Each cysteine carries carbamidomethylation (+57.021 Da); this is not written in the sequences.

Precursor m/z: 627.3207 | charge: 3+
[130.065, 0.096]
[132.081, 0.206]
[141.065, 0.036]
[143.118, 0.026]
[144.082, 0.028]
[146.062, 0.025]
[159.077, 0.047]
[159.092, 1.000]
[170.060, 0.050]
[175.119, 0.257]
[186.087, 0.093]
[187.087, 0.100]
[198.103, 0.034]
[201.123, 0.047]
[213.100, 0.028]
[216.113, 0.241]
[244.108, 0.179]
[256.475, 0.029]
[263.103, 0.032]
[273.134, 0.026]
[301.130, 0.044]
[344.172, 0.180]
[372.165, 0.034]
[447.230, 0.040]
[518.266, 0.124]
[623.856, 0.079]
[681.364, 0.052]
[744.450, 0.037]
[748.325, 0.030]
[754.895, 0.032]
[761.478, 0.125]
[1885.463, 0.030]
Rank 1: AGGWFDIQEDGILFRR, probability 90%
Theoretical neutral mass: 1878.9377 Da
Share of listed intensity explained: 70%
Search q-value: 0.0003
Measured neutral mass: 1878.940 Da
Annotation:
mz,ion
175.119,y1
761.478,y6
623.856,y10 2+
681.364,y11 2+
754.895,y12 2+
186.087,b3
372.165,b4
744.450,y6-NH3
344.172,a4
216.113,GW-CO internal
244.108,GW internal
263.103,FD internal
301.130,GGW internal
159.092,immonium W

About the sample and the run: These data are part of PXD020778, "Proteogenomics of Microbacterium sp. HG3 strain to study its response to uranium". The sample was obtained from Microbacterium sp. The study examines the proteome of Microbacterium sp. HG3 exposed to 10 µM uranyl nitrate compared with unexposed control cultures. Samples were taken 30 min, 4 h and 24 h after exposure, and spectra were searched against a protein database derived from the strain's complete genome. Experimental condition: strain: HG3. The proteins underwent trypsin digestion. Instrument: Q Exactive HF.